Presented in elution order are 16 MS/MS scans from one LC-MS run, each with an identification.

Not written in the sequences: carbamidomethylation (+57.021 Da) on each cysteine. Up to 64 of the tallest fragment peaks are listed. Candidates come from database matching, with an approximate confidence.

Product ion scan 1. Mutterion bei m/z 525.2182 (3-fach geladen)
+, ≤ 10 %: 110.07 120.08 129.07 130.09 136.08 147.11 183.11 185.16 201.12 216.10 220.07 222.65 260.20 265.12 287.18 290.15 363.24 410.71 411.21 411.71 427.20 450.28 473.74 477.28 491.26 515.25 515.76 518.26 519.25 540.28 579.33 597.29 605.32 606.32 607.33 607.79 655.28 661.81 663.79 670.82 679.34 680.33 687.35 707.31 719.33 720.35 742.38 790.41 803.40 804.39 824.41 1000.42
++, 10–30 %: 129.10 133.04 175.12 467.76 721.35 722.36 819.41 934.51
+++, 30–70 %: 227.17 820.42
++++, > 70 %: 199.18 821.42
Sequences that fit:
1. CSNNNCHFIHDR (high, 90%)
PTMs: only the fixed ones | Matched intensity: 15% | Species: Nasonia vitripennis
Matched peaks:
110.07  imm H
120.08  imm F
133.04  a_1+
175.12  y_1+
220.07  a_2+
290.15  y_2+
427.20  y_3+
540.28  y_4+
655.28  y_10-NH3++
663.79  y_10++
687.35  y_5+
707.31  y_11++
824.41  y_6+

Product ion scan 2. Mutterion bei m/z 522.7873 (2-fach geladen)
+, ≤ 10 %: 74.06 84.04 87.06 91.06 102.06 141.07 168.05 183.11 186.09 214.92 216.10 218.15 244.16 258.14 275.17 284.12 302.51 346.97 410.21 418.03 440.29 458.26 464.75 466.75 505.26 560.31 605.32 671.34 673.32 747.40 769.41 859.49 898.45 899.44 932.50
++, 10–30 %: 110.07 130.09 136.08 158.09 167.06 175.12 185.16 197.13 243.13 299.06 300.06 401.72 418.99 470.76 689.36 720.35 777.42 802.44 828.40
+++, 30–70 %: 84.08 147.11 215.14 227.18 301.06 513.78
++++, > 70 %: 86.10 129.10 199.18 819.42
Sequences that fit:
1. ELIEREQK (very high, 99%)
PTMs: none | Matched intensity: 43%
Matched peaks:
84.04  imm E-H2O
84.08  imm K-NH3
86.10  imm L/I
102.06  a_1+
129.10  y_1-H2O+
130.09  y_1-NH3+
147.11  y_1+
215.14  a_2+
243.13  b_2+
258.14  y_2-NH3+
275.17  y_2+
401.72  y_6++
458.26  y_7++
513.78  p-H2O++
560.31  y_4+
671.34  y_5-H2O+
689.36  y_5+
802.44  y_6+
898.45  b_7+
Probable second peptide in the scan: IIVDENKSK, 2+, precursor 523.30. Ions: b_2+ 227.18, y_5+ 605.32, y_6+ 720.35, y_7+ 819.42, y_8+ 932.50

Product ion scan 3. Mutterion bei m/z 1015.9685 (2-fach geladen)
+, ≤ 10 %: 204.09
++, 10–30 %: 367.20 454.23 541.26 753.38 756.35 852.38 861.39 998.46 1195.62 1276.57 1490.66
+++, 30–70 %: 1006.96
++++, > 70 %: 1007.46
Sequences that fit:
1. RPAQHYASGSGYSQSSGYK (high, 90%)
PTMs: none | Matched intensity: 84% | Species: Nasonia vitripennis
Matched peaks:
367.20  y_3+
454.23  y_4+
541.26  y_5+
753.38  b_6+
756.35  y_7+
852.38  b_17-H2O++
861.39  b_17++
1006.96  p-H2O++
1007.46  p-NH3++
1490.66  b_14+

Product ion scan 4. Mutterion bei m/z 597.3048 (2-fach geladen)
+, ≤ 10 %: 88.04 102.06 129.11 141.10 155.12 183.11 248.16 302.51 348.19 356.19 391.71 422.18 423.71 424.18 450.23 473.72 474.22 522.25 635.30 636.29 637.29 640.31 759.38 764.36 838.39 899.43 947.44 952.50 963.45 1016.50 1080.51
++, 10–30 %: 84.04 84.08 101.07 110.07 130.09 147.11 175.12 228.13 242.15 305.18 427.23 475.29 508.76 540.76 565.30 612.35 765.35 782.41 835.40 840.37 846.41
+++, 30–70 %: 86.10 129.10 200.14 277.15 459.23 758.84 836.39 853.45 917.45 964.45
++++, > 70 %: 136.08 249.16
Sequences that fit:
1. LYASM[+15.9949]HGIGTK (very high, 99%)
PTMs: oxidation on M5 | Matched intensity: 65% | Species: Nasonia vitripennis
Matched peaks:
84.08  imm K-NH3
86.10  imm L/I
110.07  imm H
129.10  y_1-H2O+
130.09  y_1-NH3+
136.08  imm Y
147.11  y_1+
228.13  internal GIG
248.16  y_2+
249.16  a_2+
277.15  b_2+
305.18  y_3+
348.19  b_3+
391.71  y_8-CH4SO++
423.71  y_8++
427.23  y_9-CH4SO++
450.23  y_9-H2O++
459.23  y_9++
473.72  b_9++
474.22  b_9++ isotope
475.29  y_5+
508.76  y_10-CH4SO++
540.76  y_10++
565.30  p-CH4SO++
612.35  y_6+
759.38  y_7+
846.41  y_8+
853.45  y_9-CH4SO+
899.43  y_9-H2O+
917.45  y_9+
1080.51  y_10+

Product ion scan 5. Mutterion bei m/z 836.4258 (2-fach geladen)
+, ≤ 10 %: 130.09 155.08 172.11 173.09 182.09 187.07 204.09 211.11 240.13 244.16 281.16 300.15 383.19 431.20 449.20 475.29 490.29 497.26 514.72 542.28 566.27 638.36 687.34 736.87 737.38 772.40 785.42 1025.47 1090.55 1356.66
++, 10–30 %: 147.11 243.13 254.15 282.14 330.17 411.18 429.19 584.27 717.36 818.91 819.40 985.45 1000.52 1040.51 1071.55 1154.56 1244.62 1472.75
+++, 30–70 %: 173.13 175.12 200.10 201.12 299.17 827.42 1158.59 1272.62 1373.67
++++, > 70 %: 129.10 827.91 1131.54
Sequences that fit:
1. QAVTNSANTFYATKR (very high, 99%)
PTMs: none | Matched intensity: 55% | Species: Nasonia vitripennis
Matched peaks:
155.08  internal AT-H2O
172.11  a_2+
173.09  internal AT
173.13  internal VT-CO
175.12  y_1+
182.09  b_2-H2O+
200.10  b_2+
201.12  internal VT
281.16  b_3-H2O+
282.14  b_3-NH3+
299.17  b_3+
383.19  b_4-NH3+
475.29  y_4+
584.27  b_6-NH3+
638.36  y_5+
687.34  y_12++
736.87  y_13++
772.40  y_14++
785.42  y_6+
827.42  p-H2O++
827.91  p-NH3++
1000.52  y_8+
1071.55  y_9+
1158.59  y_10+
1272.62  y_11+
1356.66  y_12-NH3+
1373.67  y_12+
1472.75  y_13+

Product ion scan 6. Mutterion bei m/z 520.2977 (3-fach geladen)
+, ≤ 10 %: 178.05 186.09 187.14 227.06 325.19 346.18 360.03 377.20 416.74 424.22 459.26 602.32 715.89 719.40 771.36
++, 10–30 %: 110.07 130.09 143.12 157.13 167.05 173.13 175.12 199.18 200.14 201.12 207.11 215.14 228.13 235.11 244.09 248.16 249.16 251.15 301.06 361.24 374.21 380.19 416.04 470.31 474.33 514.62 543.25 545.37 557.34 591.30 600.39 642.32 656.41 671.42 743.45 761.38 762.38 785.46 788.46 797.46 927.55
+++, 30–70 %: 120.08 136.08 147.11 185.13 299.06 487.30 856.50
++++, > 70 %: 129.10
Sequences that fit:
1. KNIIEEIKVDTEK (high, 90%)
PTMs: none | Matched intensity: 19% | Species: Nasonia vitripennis
Matched peaks:
129.10  y_1-H2O+
130.09  y_1-NH3+
147.11  y_1+
377.20  y_3+
416.74  y_7++
514.62  p-NH3+++
591.30  y_5+
602.32  y_10++
715.89  y_12++
719.40  y_6+

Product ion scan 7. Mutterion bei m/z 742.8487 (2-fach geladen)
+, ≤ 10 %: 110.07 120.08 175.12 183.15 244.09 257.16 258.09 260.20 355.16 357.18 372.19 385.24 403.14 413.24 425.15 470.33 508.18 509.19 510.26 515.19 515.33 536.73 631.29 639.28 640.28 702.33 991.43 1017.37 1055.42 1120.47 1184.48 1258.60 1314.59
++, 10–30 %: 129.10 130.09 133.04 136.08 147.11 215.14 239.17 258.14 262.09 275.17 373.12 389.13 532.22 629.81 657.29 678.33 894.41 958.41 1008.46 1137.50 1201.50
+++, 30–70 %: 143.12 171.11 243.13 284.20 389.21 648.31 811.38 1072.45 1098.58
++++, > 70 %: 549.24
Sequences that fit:
1. GLLENM[+15.9949]YVCNQK (very high, 99%)
PTMs: oxidation on M6 | Matched intensity: 77% | Species: Nasonia vitripennis
Matched peaks:
129.10  y_1-H2O+
130.09  y_1-NH3+
133.04  imm C(cam)
136.08  imm Y
143.12  a_2+
147.11  y_1+
171.11  b_2+
215.14  internal LE-CO
243.13  internal LE
244.09  internal EN
257.16  y_2-H2O+
258.14  y_2-NH3+
262.09  internal NM[+15.9949]
275.17  y_2+
284.20  b_3+
372.19  y_3-NH3+
385.24  a_4+
389.21  y_3+
403.14  internal CNQ
413.24  b_4+
425.15  internal NM[+15.9949]Y
510.26  b_5-NH3+
532.22  y_4-NH3+
536.73  y_8++
549.24  y_4+
631.29  y_5-NH3+
648.31  y_5+
657.29  b_6-NH3+
811.38  y_6+
894.41  y_7-CH4SO+
958.41  y_7+
1008.46  y_8-CH4SO+
1055.42  y_8-NH3+
1072.45  y_8+
1137.50  y_9-CH4SO+
1184.48  y_9-NH3+
1201.50  y_9+
1314.59  y_10+

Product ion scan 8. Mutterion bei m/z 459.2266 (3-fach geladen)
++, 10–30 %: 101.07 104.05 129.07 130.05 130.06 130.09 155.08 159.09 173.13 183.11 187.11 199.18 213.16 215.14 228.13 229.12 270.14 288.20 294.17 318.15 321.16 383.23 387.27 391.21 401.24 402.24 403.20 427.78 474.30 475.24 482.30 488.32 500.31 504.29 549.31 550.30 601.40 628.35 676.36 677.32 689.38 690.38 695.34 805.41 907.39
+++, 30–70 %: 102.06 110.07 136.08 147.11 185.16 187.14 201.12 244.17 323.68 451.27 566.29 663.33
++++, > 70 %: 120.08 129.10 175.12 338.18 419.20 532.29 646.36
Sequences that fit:
1. EGIHLMEDLYR (very high, 99%)
PTMs: none | Matched intensity: 40% | Species: Nasonia vitripennis
Matched peaks:
102.06  a_1+
104.05  imm M
110.07  imm H
136.08  imm Y
175.12  y_1+
321.16  y_2-NH3+
338.18  y_2+
419.20  b_4-H2O+
451.27  y_3+
532.29  b_5-H2O+
550.30  b_5+
566.29  y_4+
663.33  b_6-H2O+
677.32  y_5-H2O+
695.34  y_5+
907.39  b_8-H2O+

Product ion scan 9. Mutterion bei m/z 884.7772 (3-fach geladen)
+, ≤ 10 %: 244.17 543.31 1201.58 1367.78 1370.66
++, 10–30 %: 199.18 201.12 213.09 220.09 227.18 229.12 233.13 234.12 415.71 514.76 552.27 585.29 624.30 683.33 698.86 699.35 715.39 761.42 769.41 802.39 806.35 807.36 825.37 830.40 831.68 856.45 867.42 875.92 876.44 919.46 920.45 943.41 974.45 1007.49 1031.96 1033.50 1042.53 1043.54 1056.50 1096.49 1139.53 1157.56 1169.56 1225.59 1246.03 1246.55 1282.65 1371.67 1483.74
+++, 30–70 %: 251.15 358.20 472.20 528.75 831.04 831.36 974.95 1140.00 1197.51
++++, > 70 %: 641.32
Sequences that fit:
1. LHGYGYDHLILNVDWSKPPVQSN (very high, 99%)
PTMs: none | Matched intensity: 39% | Species: Nasonia vitripennis
Matched peaks:
220.09  y_2+
251.15  b_2+
472.20  b_8++
528.75  b_9++
585.29  b_10++
624.30  y_6-NH3+
641.32  y_6+
698.86  b_12++
769.41  y_7+
806.35  b_7+
856.45  y_8+
943.41  b_8+
1042.53  y_9+
1043.54  y_9+ isotope
1056.50  b_9+
1139.53  y_10-H2O+
1157.56  y_10+
1169.56  b_10+
1201.58  y_21++
1282.65  b_11+
1370.66  y_12+
1371.67  y_12+ isotope
1483.74  y_13+

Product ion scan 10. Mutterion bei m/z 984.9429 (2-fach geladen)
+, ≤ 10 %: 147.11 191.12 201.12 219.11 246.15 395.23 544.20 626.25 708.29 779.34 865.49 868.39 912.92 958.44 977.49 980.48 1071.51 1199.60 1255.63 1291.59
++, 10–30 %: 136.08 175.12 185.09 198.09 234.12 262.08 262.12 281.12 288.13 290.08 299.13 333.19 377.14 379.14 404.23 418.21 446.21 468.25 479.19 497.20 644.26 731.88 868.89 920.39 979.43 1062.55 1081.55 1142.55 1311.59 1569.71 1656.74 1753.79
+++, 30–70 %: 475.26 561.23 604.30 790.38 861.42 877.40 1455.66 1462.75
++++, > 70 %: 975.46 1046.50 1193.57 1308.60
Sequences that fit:
1. GSAPSNFDFANAWEAASAR (very high, 99%)
PTMs: none | Matched intensity: 74% | Species: Nasonia vitripennis
Matched peaks:
175.12  y_1+
185.09  internal PS
191.12  internal FA-CO
198.09  b_3-H2O+
219.11  internal FA
234.12  internal NF-CO
246.15  y_2+
262.12  internal NF
281.12  internal PSN-H2O
299.13  internal PSN
333.19  y_3+
377.14  internal NFD
404.23  y_4+
446.21  internal PSNF
475.26  y_5+
497.20  b_6-NH3+
561.23  internal PSNFD
604.30  y_6+
644.26  b_7-NH3+
708.29  internal PSNFDF
790.38  y_7+
861.42  y_8+
868.39  y_16-H2O++
868.89  y_16-NH3++
877.40  y_16++
912.92  y_17++
958.44  y_9-NH3+
975.46  y_9+
1046.50  y_10+
1193.57  y_11+
1308.60  y_12+
1455.66  y_13+
1569.71  y_14+
1656.74  y_15+
1753.79  y_16+

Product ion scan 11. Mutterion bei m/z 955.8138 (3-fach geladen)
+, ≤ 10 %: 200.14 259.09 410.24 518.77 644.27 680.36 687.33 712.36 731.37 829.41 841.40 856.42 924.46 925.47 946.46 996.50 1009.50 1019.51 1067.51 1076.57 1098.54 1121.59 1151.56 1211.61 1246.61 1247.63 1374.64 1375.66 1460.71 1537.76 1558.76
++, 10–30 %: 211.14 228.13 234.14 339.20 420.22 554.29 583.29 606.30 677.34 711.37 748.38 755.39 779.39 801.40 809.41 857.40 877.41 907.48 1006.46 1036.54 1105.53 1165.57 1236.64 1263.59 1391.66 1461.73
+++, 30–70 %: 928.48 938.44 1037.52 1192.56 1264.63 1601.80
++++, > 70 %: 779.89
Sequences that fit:
1. LNPKEEPVEEVPIQASVEEAAWWSK (very high, 99%)
PTMs: none | Matched intensity: 50%
Matched peaks:
200.14  a_2+
211.14  internal PI
228.13  b_2+
234.14  y_2+
259.09  internal EE
339.20  internal PIQ
410.24  internal PIQA
420.22  y_3+
518.77  b_9++
583.29  b_10++
606.30  y_4+
677.34  y_5+
680.36  internal PKEEPV
687.33  y_12-H2O++
711.37  b_6+
748.38  y_6+
801.40  y_14++
877.41  y_7+
907.48  b_8+
1006.46  y_8+
1019.51  b_9-NH3+
1036.54  b_9+
1105.53  y_9+
1165.57  b_10+
1192.56  y_10+
1236.64  a_11+
1247.63  b_11-NH3+
1263.59  y_11+
1264.63  b_11+
1374.64  y_12-NH3+
1391.66  y_12+
1601.80  y_14+

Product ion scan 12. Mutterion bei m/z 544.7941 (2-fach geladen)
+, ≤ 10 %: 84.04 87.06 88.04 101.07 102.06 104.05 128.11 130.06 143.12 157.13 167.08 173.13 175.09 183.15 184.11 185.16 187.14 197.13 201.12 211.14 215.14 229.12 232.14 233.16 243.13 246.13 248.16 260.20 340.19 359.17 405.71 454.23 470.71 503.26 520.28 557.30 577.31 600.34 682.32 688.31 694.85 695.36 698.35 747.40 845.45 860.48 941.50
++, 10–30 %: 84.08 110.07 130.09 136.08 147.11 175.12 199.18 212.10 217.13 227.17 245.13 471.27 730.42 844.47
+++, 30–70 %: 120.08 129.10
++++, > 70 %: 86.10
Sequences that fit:
1. FPNPLEMIK (very high, 99%)
PTMs: none | Matched intensity: 68% | Species: Nasonia vitripennis
Matched peaks:
84.04  imm E-H2O
84.08  imm K-NH3
86.10  imm L/I
87.06  imm N
102.06  imm E
104.05  imm M
120.08  imm F
129.10  y_1-H2O+
130.09  y_1-NH3+
147.11  y_1+
183.15  internal PL-CO
184.11  internal PN-CO
211.14  internal PL
212.10  internal PN
215.14  internal LE-CO
217.13  a_2+
243.13  internal LE
245.13  b_2+
260.20  y_2+
340.19  internal PLE
359.17  b_3+
454.23  internal NPLE
471.27  y_8++
503.26  y_4-NH3+
520.28  y_4+
698.35  b_6+
730.42  y_6+
844.47  y_7+
941.50  y_8+

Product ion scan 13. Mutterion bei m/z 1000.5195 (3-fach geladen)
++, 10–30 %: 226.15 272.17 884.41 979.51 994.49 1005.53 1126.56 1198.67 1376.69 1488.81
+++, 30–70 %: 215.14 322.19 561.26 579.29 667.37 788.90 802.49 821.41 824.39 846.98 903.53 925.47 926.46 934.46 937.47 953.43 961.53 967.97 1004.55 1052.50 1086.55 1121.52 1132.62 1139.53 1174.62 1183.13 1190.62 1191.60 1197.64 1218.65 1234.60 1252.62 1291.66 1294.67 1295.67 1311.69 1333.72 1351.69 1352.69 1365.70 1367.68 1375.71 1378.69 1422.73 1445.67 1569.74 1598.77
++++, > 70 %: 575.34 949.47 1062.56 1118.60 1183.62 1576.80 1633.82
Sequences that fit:
1. PAPSNQTEQVSLLGPTSTQIQEIQEFR with an M+1 precursor (high, 90%)
PTMs: none | Matched intensity: 36%
Matched peaks:
322.19  y_2+
579.29  y_4+
788.90  y_13++
821.41  y_6+
949.47  y_7+
953.43  b_9+
994.49  p-NH3+++
1052.50  b_10+
1062.56  y_8+
1121.52  b_11-H2O+
1139.53  b_11+
1190.62  y_9+
1234.60  b_12-H2O+
1252.62  b_12+
1291.66  y_10+
1365.70  b_13+
1378.69  y_11+
1422.73  b_14+
1576.80  y_13+
1633.82  y_14+

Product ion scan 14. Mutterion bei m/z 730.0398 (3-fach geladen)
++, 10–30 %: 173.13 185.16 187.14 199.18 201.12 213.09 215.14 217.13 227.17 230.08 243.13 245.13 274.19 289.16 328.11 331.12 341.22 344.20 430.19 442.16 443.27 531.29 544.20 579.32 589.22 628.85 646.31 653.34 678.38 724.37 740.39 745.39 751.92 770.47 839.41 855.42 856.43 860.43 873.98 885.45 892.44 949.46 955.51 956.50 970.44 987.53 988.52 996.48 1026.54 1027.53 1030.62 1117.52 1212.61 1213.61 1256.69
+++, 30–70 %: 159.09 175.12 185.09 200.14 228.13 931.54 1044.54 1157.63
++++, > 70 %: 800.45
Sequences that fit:
1. DPDNFPFVVLGNKVDLENR (very high, 99%)
PTMs: none | Matched intensity: 55% | Species: Nasonia vitripennis
Matched peaks:
175.12  y_1+
185.09  a_2+
213.09  b_2+
215.14  internal LE-CO
217.13  internal FP-CO
230.08  internal DN
243.13  internal LE
245.13  internal FP
289.16  y_2+
328.11  b_3+
344.20  internal PFV
442.16  b_4+
443.27  internal PFVV
531.29  y_4+
579.32  y_10++
589.22  b_5+
628.85  y_11++
646.31  y_5+
678.38  y_12++
724.37  p-NH3+++
745.39  y_6+
751.92  y_13++
800.45  y_14++
873.98  y_15++
987.53  y_8+
988.52  y_17++
1026.54  y_9-H2O+
1027.53  y_9-NH3+
1044.54  y_9+
1157.63  y_10+
1256.69  y_11+

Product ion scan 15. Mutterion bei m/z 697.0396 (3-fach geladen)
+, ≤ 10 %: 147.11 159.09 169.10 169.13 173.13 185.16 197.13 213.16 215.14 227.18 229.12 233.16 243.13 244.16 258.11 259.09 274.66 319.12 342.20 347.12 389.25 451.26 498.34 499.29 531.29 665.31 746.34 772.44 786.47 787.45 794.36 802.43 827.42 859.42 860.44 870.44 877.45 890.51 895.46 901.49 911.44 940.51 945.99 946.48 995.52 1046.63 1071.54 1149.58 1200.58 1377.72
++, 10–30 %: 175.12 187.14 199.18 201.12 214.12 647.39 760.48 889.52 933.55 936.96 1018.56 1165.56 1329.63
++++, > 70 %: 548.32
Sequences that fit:
1. VNADALKDLMEELVPYIR (very high, 99%)
PTMs: none | Matched intensity: 62%
Matched peaks:
169.13  internal VP-CO
175.12  y_1+
185.16  internal LV-CO
197.13  internal VP
201.12  internal DL-CO
213.16  internal LV
214.12  b_2+
215.14  internal EL-CO
229.12  internal DL
243.13  internal EL
258.11  internal ADA
259.09  internal EE
274.66  y_4++
342.20  internal ELV
451.26  y_3+
531.29  y_4-NH3+
548.32  y_4+
647.39  y_5+
665.31  b_12++
760.48  y_6+
827.42  b_8+
889.52  y_7+
940.51  b_9+
995.52  y_17++
1018.56  y_8+
1071.54  b_10+
1149.58  y_9+
1200.58  b_11+
1329.63  b_12+
1377.72  y_11+

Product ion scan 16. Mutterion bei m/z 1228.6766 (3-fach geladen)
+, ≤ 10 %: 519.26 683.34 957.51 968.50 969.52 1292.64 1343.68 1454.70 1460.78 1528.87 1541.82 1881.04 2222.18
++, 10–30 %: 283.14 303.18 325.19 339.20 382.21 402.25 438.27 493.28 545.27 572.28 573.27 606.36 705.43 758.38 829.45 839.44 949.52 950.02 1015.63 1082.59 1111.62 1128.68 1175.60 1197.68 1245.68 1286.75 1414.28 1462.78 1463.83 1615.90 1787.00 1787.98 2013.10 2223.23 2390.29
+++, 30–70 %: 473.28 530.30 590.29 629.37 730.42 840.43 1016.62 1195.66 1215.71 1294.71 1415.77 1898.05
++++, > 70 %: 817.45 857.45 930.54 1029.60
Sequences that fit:
1. NSFGLAPAVPLQVPAPLNPGQSIEASVVLSTVGAVQR (very high, 99%)
PTMs: none | Matched intensity: 80%
Matched peaks:
283.14  internal PGQ
303.18  y_2+
325.19  internal QVP
339.20  internal PLQ
382.21  internal LNPG
402.25  y_3+
438.27  internal VPLQ
473.28  y_4+
493.28  internal PAPLN
519.26  b_5+
530.30  y_5+
572.28  b_6-H2O+
573.27  b_6-NH3+
590.29  b_6+
606.36  internal PAVPLQ
629.37  y_6+
730.42  y_7+
758.38  b_8+
817.45  y_8+
829.45  a_9+
839.44  b_9-H2O+
840.43  b_9-NH3+
857.45  b_9+
930.54  y_9+
949.52  y_19++
950.02  y_19++ isotope
1029.60  y_10+
1111.62  y_22++
1128.68  y_11+
1195.66  b_12+
1215.71  y_12+
1286.75  y_13+
1294.71  b_13+
1414.28  y_28++
1415.77  y_14+
1463.83  y_29++
1528.87  y_15+
1615.90  y_16+
1787.00  b_18+
1898.05  y_19+
2390.29  y_24+

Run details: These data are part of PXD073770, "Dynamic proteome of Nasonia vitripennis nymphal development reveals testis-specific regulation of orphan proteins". The material is from Nasonia vitripennis. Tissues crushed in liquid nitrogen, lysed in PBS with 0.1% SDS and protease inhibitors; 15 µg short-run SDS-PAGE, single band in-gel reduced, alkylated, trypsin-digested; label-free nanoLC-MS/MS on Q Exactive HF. The sample was digested using trypsin. Instrument of acquisition: Q Exactive HF.